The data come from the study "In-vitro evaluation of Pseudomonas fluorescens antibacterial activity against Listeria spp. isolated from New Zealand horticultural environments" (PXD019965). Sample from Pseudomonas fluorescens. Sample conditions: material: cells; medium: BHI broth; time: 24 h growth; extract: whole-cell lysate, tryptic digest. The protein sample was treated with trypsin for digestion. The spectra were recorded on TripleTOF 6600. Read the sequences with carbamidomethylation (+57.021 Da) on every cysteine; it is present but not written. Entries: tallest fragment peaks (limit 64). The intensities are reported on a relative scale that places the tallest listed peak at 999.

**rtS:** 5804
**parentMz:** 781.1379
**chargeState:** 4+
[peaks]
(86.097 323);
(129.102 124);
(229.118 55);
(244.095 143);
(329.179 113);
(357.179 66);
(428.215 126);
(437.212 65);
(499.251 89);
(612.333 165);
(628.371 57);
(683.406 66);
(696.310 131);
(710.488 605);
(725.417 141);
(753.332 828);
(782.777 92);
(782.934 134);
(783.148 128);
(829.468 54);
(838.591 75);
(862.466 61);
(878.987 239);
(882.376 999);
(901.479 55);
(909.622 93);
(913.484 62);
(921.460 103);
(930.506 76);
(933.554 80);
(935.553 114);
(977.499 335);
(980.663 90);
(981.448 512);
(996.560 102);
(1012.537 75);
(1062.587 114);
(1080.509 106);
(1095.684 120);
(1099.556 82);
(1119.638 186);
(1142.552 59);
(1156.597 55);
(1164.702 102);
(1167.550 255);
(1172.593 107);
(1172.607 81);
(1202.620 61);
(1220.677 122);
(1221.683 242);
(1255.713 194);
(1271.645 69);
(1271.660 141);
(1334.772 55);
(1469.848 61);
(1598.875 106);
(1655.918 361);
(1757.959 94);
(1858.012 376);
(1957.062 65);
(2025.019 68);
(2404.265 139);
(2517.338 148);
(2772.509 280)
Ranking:
1) VGKEGVITVEEGTGLENELSVVEGMQFDR [0.90]
Modified residues: none
Molecular formula: C133H217N35O49S
Intensity explained: 35%
Bonds covered: 9 of 28
Protein match: Chaperonin GroEL (groEL, C3K1A0)
Position in protein: 169-197
Taxon: Pseudomonas fluorescens
Precursor neutral mass: 3120.522 Da
Ion assignments: imm(L/I) = 86.097; a2 = 129.102; GTGL internal = 329.179; y3 = 437.212; b7 = 683.406; y5 = 696.310; y6 = 753.332; y7 = 882.376; b18(2+) = 921.460; y8 = 981.448; y9 = 1080.509; y10 = 1167.550